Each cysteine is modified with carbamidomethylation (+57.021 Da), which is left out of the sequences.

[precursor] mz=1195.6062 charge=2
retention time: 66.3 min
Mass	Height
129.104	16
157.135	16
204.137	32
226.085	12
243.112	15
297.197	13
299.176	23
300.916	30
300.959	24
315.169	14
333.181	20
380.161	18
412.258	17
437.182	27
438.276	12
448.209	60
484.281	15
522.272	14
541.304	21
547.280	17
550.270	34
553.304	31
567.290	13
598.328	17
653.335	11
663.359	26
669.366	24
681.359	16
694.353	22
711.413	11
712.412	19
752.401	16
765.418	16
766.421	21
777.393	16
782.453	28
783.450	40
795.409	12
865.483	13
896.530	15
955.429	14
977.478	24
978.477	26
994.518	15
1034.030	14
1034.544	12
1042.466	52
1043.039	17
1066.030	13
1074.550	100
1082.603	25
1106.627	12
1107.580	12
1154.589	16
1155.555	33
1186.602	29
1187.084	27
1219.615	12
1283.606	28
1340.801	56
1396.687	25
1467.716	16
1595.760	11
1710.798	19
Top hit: QNPGGLLDQALQLSNM(ox)FVDEGK [99%]
Formula: C102H164N28O36S
Calculated mass: 2389.1584 Da
Matched intensity: 59%
Cleavages seen: 15 of 21
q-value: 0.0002
Organism: Carnobacterium maltaromaticum
Measured neutral mass: 2389.198 Da
Identified fragments: 129.104 y1-H2O, 204.137 y2, 226.085 b2-NH3, 243.112 b2, 315.169 y3-H2O, 333.181 y3, 380.161 b4-NH3, 437.182 b5-NH3, 438.276 internal PGGLL, 448.209 y4, 547.280 y5, 550.270 b6-NH3, 553.304 internal PGGLLD, 567.290 b6, 663.359 b7-NH3, 694.353 y6, 777.393 b8-H2O, 795.409 b8, 955.429 y8, 977.478 b10-NH3, 978.477 b10-NH3+i, 994.518 b10, 1042.466 y9, 1066.030 y20-NH3(2+), 1074.550 y20(2+), 1107.580 b11, 1155.555 y10, 1186.602 parent-H2O(2+), 1187.084 parent-NH3(2+), 1219.615 y11-CH4SO, 1283.606 y11, 1396.687 y12, 1467.716 y13, 1710.798 y15

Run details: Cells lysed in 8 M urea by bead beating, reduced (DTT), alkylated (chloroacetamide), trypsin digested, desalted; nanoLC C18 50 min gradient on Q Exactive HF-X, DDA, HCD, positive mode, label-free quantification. Sample details: material: bacterial cells; medium: meat simulation medium; time: exponential growth phase. For digestion, trypsin was used. Data were collected with HCD fragmentation on Q Exactive HF-X.